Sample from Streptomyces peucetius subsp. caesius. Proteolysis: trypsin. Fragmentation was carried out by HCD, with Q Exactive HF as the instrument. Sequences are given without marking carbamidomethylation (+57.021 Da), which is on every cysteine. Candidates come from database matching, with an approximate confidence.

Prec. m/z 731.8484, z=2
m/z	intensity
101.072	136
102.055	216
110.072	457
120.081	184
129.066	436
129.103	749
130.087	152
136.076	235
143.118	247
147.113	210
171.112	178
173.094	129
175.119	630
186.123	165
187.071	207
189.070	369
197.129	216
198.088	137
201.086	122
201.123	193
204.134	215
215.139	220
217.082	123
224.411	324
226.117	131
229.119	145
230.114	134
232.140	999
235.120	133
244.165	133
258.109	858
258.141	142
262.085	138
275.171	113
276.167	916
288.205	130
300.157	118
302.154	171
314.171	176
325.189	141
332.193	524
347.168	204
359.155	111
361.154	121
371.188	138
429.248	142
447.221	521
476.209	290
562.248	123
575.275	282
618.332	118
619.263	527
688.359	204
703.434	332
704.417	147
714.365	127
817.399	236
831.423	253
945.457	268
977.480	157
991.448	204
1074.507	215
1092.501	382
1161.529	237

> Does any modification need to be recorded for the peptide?
Affirmative: deamidation on N11.

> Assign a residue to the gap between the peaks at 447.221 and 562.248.
The spacing comes out at 115.027. That corresponds to aspartate (D), residue mass 115.027.

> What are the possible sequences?
AGEITCVLGDN[Deamidated]GAGK
Est. probability: 99%
Alternatives: none found

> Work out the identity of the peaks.
147.113 [y1], 204.134 [y2], 275.171 [y3], 332.193 [y4], 447.221 [y5], 562.248 [y6], 619.263 [y7], 831.423 [y9], 991.448 [y10], 1092.501 [y11], 129.066 [b2], 258.109 [b3], 371.188 [b4], 129.103 [y1-H2O], 130.087 [y1-NH3], 186.123 [y2-H2O], 258.141 [y3-NH3], 101.072 [a2], 230.114 [a3], 300.157 [internal GEI], 361.154 [internal TCV], 102.055 [immonium E]

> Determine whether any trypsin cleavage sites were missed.
The peptide contains none.

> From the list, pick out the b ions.
b2, b3 and b4.

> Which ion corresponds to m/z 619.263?
At m/z 619.263: y7, corresponding to the last 7 residues (GDNGAGK), charge 1+.